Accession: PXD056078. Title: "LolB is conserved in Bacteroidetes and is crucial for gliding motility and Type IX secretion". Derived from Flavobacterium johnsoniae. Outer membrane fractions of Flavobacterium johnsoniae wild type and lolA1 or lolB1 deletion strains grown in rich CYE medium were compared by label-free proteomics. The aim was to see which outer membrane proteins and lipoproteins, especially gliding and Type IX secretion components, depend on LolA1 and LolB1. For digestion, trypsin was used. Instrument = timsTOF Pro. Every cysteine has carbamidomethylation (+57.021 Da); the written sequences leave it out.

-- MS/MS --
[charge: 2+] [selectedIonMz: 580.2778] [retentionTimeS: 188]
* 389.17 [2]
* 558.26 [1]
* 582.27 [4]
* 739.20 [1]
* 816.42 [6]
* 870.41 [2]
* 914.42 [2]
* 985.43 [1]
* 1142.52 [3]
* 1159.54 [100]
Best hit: NNDQIREDR (fairly confident)
Elemental formula: C44H74N18O19 | Mass error: +2.8 ppm | Matched intensity: 92% | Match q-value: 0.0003 | Neutral mass: 1158.541 Da | Order not shown by the fragments: N1-D3, Q4-E7
Fragment ions: 558.26 is y4-NH3+ | 816.42 is y6+ | 870.41 is b7+ | 914.42 is y7-NH3+ | 985.43 is b8+ | 1159.54 is p+